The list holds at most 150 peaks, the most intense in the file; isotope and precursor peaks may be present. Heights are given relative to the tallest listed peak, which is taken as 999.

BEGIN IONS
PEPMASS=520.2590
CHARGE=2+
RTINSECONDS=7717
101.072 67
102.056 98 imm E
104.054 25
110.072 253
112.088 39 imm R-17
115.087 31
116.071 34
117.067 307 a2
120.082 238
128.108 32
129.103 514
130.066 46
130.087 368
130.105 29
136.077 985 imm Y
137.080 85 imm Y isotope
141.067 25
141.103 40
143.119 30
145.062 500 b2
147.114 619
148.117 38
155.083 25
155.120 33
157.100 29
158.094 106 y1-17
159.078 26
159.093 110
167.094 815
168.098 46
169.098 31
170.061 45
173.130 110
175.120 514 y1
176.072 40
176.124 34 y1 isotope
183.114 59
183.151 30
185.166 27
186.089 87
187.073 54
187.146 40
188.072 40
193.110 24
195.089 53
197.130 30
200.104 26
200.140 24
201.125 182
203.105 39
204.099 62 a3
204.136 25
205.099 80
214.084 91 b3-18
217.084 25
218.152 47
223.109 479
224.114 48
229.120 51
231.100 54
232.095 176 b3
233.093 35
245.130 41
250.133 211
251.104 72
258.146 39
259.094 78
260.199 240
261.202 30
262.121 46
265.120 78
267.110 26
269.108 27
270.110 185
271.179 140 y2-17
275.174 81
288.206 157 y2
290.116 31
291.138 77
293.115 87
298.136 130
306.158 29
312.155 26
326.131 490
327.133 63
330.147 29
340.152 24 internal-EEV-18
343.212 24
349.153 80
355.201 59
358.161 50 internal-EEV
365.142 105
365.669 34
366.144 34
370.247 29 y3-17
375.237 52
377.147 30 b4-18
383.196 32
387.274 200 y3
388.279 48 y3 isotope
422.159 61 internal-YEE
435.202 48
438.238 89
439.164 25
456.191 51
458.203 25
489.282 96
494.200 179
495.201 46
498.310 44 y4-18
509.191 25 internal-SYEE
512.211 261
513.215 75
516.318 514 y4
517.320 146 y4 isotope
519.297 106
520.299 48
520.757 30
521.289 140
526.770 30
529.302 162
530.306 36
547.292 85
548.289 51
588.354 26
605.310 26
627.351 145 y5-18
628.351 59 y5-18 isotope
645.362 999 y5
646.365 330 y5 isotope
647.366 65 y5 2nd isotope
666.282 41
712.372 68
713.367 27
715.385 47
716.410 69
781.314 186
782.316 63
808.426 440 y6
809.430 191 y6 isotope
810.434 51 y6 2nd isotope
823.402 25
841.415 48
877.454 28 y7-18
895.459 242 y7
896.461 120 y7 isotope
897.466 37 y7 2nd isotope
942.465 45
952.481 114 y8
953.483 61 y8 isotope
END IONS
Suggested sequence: SGSYEEVLR, 0.99
Modified residues: none
Chemical formula: C44H70N12O17
Backbone bonds with an ion: 8 of 8
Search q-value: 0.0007
Observed mass: 1038.503 Da
Order not fixed by the main ion series: none

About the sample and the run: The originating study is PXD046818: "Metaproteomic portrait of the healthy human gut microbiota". Fecal samples from existing datasets; LC-MS/MS data-dependent label-free acquisition on Orbitrap instruments, no subcellular or offline peptide fractionation; preparation per original studies. Sample conditions: organism: human gut metagenome; material: feces; clinical group: healthy. Protein cleavage by trypsin. The fragmentation method was HCD, and the measurements were made on orbitrap.